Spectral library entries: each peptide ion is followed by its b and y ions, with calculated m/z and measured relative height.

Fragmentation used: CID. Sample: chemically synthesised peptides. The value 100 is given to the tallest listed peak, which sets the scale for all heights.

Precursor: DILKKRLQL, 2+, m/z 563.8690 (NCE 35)
> 229.118 = 20 = b2
> 260.160 = 2 = y2
> 265.176 = 1 = y4^2+
> 329.224 = 1 = y5^2+
> 342.202 = 6 = b3
> 373.245 = 2 = y3
> 377.750 = 1 = b6^2+
> 393.271 = 34 = y6^2+
> 434.292 = 2 = b7^2+
> 449.813 = 100 = y7^2+
> 470.297 = 1 = b4
> 498.322 = 50 = b8^2+
> 506.355 = 71 = y8^2+
> 529.346 = 32 = y4
> 598.392 = 3 = b5
> 657.441 = 88 = y5
> 754.493 = 7 = b6
> 785.536 = 45 = y6
> 867.577 = 6 = b7
> 898.620 = 16 = y7
> 995.636 = 1 = b8

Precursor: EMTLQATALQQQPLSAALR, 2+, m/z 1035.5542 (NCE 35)
> 288.203 = 1 = y2
> 359.240 = 7 = y3
> 362.138 = 1 = b3
> 430.277 = 8 = y4
> 475.222 = 1 = b4
> 492.285 = 1 = y9^2+
> 517.309 = 13 = y5
> 556.315 = 1 = y10^2+
> 603.281 = 3 = b5
> 630.393 = 3 = y6
> 648.375 = 1 = y12^2+
> 674.318 = 4 = b6
> 727.446 = 100 = y7
> 775.365 = 4 = b7
> 846.403 = 10 = b8
> 854.989 = 2 = y16^2+
> 855.505 = 47 = y8
> 905.513 = 3 = y17^2+
> 959.487 = 14 = b9
> 983.563 = 39 = y9
> 1087.545 = 9 = b10
> 1111.622 = 51 = y10
> 1215.604 = 15 = b11
> 1224.706 = 37 = y11
> 1295.743 = 22 = y12
> 1343.662 = 28 = b12
> 1396.791 = 18 = y13
> 1440.715 = 1 = b13
> 1467.828 = 12 = y14
> 1553.799 = 4 = b14
> 1595.886 = 4 = y15
> 1640.831 = 3 = b15
> 1708.970 = 1 = y16
> 1711.868 = 3 = b16
> 1782.906 = 2 = b17
> 1810.018 = 1 = y17
> 1895.990 = 2 = b18

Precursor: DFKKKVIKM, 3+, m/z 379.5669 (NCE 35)
> 150.058 = 9 = y1
> 196.102 = 1 = b3^2+
> 196.122 = 1 = y3^2+
> 245.657 = 3 = y4^2+
> 260.150 = 1 = b4^2+
> 263.103 = 3 = b2
> 278.153 = 4 = y2
> 309.704 = 10 = y5^2+
> 324.197 = 19 = b5^2+
> 373.732 = 100 = b6^2+
> 373.751 = 100 = y6^2+
> 391.198 = 5 = b3
> 391.237 = 5 = y3
> 430.274 = 3 = b7^2+
> 437.799 = 20 = y7^2+
> 490.306 = 11 = y4
> 494.321 = 28 = b8^2+
> 511.333 = 6 = y8^2+
> 519.293 = 4 = b4
> 618.401 = 1 = y5
> 647.388 = 1 = b5
> 746.456 = 1 = b6
> 746.496 = 1 = y6
> 859.540 = 2 = b7

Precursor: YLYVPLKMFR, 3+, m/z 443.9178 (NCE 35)
> 175.119 = 1 = y1
> 227.118 = 1 = y3^2+
> 277.155 = 17 = b2
> 291.165 = 1 = y4^2+
> 322.187 = 1 = y2
> 347.707 = 1 = y5^2+
> 396.233 = 20 = y6^2+
> 439.263 = 1 = b7^2+
> 453.228 = 1 = y3
> 504.783 = 1 = b8^2+
> 527.299 = 100 = y8^2+
> 539.286 = 1 = b4
> 578.317 = 1 = b9^2+
> 581.323 = 1 = y4
> 583.841 = 24 = y9^2+
> 636.339 = 1 = b5
> 694.407 = 1 = y5
> 749.423 = 1 = b6
> 791.460 = 4 = y6
> 877.518 = 1 = b7
> 890.528 = 1 = y7
> 1008.559 = 1 = b8
> 1053.591 = 1 = y8

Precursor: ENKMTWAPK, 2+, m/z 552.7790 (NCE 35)
> 244.093 = 52 = b2
> 244.166 = 52 = y2
> 251.145 = 1 = y4^2+
> 252.118 = 1 = b4^2+
> 302.642 = 1 = b5^2+
> 315.203 = 26 = y3
> 372.188 = 3 = b3
> 395.681 = 1 = b6^2+
> 431.200 = 28 = b7^2+
> 431.236 = 28 = y7^2+
> 479.726 = 9 = b8^2+
> 488.258 = 100 = y8^2+
> 501.282 = 17 = y4
> 503.228 = 10 = b4
> 602.330 = 57 = y5
> 604.276 = 3 = b5
> 733.370 = 74 = y6
> 790.355 = 4 = b6
> 861.392 = 35 = b7
> 861.465 = 35 = y7
> 958.445 = 4 = b8
> 975.508 = 2 = y8

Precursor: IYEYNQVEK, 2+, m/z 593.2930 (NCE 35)
> 252.145 = 1 = y4^2+
> 276.155 = 2 = y2
> 277.155 = 24 = b2
> 309.166 = 1 = y5^2+
> 375.224 = 3 = y3
> 406.197 = 9 = b3
> 503.282 = 2 = y4
> 536.751 = 2 = y8^2+
> 569.261 = 3 = b4
> 617.325 = 10 = y5
> 683.304 = 1 = b5
> 780.389 = 18 = y6
> 811.362 = 1 = b6
> 909.431 = 31 = y7
> 910.430 = 100 = b7
> 1039.473 = 1 = b8
> 1072.495 = 1 = y8

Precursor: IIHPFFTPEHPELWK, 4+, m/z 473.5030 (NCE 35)
> 147.113 = 2 = y1
> 167.100 = 1 = y2^2+
> 227.175 = 10 = b2
> 231.147 = 2 = b4^2+
> 270.482 = 9 = y6^3+
> 288.163 = 1 = y4^2+
> 304.681 = 4 = b5^2+
> 313.496 = 1 = y7^3+
> 333.192 = 3 = y2
> 336.689 = 15 = y5^2+
> 345.847 = 13 = y8^3+
> 364.234 = 38 = b3
> 378.216 = 8 = b6^2+
> 379.529 = 7 = y9^3+
> 407.213 = 12 = b10^3+
> 428.552 = 19 = y10^3+
> 428.739 = 19 = b7^2+
> 439.564 = 2 = b11^3+
> 446.276 = 9 = y3
> 477.266 = 1 = b8^2+
> 482.579 = 2 = b12^3+
> 509.926 = 80 = y12^3+
> 518.267 = 100 = y8^2+
> 520.273 = 9 = b13^3+
> 541.787 = 2 = b9^2+
> 555.612 = 31 = y13^3+
> 568.790 = 28 = y9^2+
> 575.319 = 4 = y4
> 582.300 = 3 = b14^3+
> 593.307 = 54 = y14^3+
> 608.355 = 13 = b5
> 642.325 = 22 = y10^2+
> 672.372 = 9 = y5
> 715.859 = 3 = y11^2+
> 755.424 = 43 = b6
> 779.906 = 2 = b13^2+
> 809.430 = 3 = y6
> 832.915 = 1 = y13^2+
> 856.472 = 3 = b7
> 889.457 = 1 = y14^2+
> 938.473 = 1 = y7
> 953.524 = 1 = b8
> 1035.526 = 2 = y8
> 1283.642 = 1 = y10

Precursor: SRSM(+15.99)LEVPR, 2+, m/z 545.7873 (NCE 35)
> 175.119 = 12 = y1
> 239.608 = 1 = b4^2+
> 244.140 = 10 = b2
> 272.172 = 19 = y2
> 296.150 = 1 = b5^2+
> 307.187 = 13 = y5^2+
> 331.172 = 6 = b3
> 360.671 = 1 = b6^2+
> 371.240 = 100 = y3
> 410.205 = 1 = b7^2+
> 424.221 = 2 = y7^2+
> 500.283 = 15 = y4
> 502.271 = 2 = y8^2+
> 591.292 = 3 = b5
> 613.367 = 10 = y5
> 720.334 = 76 = b6
> 760.402 = 5 = y6
> 819.403 = 39 = b7
> 847.434 = 24 = y7
> 916.456 = 9 = b8
> 1003.535 = 1 = y8